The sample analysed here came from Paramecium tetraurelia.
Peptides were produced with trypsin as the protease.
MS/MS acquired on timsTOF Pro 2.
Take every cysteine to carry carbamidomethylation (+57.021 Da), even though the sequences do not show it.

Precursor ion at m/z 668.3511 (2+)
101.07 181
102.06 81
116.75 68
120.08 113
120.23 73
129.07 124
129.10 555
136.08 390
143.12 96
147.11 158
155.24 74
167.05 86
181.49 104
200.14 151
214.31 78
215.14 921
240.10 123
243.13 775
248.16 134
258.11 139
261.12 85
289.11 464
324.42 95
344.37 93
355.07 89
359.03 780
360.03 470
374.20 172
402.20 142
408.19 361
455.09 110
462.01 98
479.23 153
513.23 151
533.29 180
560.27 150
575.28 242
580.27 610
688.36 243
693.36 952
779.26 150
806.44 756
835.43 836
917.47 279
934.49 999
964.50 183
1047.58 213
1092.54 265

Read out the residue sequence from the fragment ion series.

Precursor record: m/z 668.3511 | charge 2+ | neutral mass 1334.688 Da.

Beginning at water plus a proton (19.018), read the y ions from the C-terminus:
y1 147.11: +128.09 = K
y2 248.16: +101.05 = T
y3 408.19: +160.03 = C(+57.02)
y4 479.23: +71.04 = A
y5 580.27: +101.04 = T
y6 693.36: +113.09 = L/I
y7 806.44: +113.08 = L/I
y8 934.49: +128.05 = Q
y9 1047.58: +113.09 = L/I
What is left from the last y ion to MH+: 288.11 = maybe C(+57.02) + K; order not shown

b ladder (N-terminus first), start = proton (1.007):
b? 289.11: +288.10 = maybe C(+57.02) + Q; order not shown
b? 402.20: +113.09 = L/I

Result: <gap 288.10>LQLLTACTK, incomplete where a mass is shown. I and L are not distinguished.

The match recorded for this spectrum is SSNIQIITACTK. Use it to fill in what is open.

Gap 288.10 -> SSN (288.107)
Peptide mass: 1334.686 Da (calculated).

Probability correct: 99%
Labelled peaks: 147.11 (y1) | 248.16 (y2) | 408.19 (y3) | 479.23 (y4) | 580.27 (y5) | 693.36 (y6) | 806.44 (y7) | 934.49 (y8) | 1047.58 (y9) | 289.11 (b3) | 402.20 (b4) | 129.10 (y1-H2O) | 917.47 (y8-NH3) | 513.23 (b5-NH3) | 261.12 (a3) | 374.20 (a4) | 101.07 (Q immonium)